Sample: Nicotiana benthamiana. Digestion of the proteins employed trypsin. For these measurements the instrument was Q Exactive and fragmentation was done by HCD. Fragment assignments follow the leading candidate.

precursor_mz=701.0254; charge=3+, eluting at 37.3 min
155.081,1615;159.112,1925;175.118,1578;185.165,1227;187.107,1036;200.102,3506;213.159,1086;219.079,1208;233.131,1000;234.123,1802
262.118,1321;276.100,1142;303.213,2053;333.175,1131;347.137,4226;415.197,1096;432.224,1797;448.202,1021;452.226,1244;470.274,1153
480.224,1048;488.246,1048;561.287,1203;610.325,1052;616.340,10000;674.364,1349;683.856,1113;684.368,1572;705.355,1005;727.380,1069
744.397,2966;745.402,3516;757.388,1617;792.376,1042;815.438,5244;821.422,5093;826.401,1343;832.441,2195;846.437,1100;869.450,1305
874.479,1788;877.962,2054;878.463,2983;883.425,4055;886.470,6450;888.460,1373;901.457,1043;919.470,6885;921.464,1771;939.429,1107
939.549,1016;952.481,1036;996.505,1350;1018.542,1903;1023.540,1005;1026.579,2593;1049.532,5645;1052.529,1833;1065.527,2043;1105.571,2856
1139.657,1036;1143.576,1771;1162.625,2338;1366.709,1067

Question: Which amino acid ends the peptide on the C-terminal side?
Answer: K (lysine).

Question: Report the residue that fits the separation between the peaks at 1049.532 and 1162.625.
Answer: The spacing of 113.093 matches leucine or isoleucine (L/I), whose residue mass is 113.084.

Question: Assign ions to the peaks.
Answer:
y5	616.340
y8	886.470
y9	1049.532
y7	815.438
y15(2+)	821.422
b4	347.137
b3	200.102
y16(2+) M+1	878.463
y6	744.397
y10	1162.625
y16(2+)	877.962
y2	303.213
b11	1052.529
y13(2+)	757.388
y8-17	869.450
internal-AM[Oxidation]	219.079
internal-GAM[Oxidation]	276.100
y12(2+)	683.856
b10	939.429
y6-17	727.380
y12	1366.709
b9	792.376

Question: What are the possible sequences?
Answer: AGAM[Oxidation]IGAFGFLYAAQPTDRK, high